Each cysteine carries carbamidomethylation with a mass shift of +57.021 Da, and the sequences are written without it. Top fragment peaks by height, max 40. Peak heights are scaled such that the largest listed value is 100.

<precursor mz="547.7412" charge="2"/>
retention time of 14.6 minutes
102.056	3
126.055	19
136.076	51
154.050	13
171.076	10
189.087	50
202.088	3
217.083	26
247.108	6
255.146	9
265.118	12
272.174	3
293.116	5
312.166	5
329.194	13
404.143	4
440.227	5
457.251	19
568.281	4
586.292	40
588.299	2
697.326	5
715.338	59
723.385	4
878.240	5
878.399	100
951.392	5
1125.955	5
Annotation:
272.174  y2 +PR
329.194  y3 +G
457.251  y4 +Q
586.292  y5 +E
715.338  y6 +E
878.399  y7 +Y
217.083  b2 +SE
255.146  y2-NH3
312.166  y3-NH3
440.227  y4-NH3
568.281  y5-H2O
697.326  y6-H2O
189.087  a2
265.118  int. EY-CO
293.116  int. EY
102.056  imm E
136.076  imm Y
Interpretation: SEYEEQGPR
Conf.: confident
Modified residues: none | Error: +0.2 ppm | Share of listed intensity explained: 84% | Cleavages seen: 6 of 8 | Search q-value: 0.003 | Source protein: Actin-related protein 2 (ACA1_074650, L8HGQ4) | Protein's organism: Acanthamoeba castellanii

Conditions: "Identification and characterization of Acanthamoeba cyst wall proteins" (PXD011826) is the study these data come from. Sample source (organism): Acanthamoeba castellanii str. Neff. Sample conditions: strain: Neff; material: purified mature cyst walls. The enzyme used for digestion was trypsin.